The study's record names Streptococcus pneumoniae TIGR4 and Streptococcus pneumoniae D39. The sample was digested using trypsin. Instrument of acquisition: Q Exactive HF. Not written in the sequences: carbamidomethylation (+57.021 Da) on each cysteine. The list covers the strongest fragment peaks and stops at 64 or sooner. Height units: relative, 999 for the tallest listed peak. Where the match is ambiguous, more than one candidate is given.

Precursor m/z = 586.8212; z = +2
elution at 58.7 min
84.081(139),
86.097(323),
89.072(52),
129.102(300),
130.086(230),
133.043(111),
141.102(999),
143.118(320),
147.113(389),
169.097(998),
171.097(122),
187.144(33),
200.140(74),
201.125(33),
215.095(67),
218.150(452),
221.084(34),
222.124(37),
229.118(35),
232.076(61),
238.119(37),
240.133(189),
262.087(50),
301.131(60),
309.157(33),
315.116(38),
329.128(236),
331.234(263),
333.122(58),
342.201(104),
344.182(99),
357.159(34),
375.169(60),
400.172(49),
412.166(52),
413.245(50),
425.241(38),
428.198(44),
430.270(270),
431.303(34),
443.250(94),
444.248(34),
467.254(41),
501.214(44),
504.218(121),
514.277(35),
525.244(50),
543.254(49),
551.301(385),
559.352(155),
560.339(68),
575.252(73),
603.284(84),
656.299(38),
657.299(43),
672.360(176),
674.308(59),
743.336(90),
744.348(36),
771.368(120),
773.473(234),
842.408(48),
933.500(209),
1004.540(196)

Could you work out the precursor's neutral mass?
1171.628 Da, calculated as (m/z − 1.00728) × 2.

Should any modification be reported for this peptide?
No, there is none to report.

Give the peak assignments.
y1 +K 147.113; y2 +A 218.150; y3 +L 331.234; y5 +EV 559.352; y7 +TI 773.473; y8 +C 933.500; y8^2 467.254; y9 +A 1004.540; y10^2 +P 551.301; b2 +AP 169.097; b3 +A 240.133; b4 +C 400.172; b5 +T 501.214; b7 +IE 743.336; b8 +V 842.408; y1-H2O 129.102; y1-NH3 130.086; y2-H2O 200.140; y2-NH3 201.125; b3-H2O 222.124; a2 141.102; internal-EV 229.118; internal-AC 232.076; internal-CT 262.087; internal-PAC 329.128; internal-ACT 333.122; internal-IEV 342.201; internal-TIE 344.182; internal-CTI-H2O 357.159; internal-CTI 375.169; internal-TIEV 443.250; imm K-NH3 84.081; imm L/I 86.097; imm C(cam) 133.043

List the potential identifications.
1. APACTIEVLAK (0.99)

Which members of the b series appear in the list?
b2, b3, b4, b5, b7 and b8.

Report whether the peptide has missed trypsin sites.
It has none.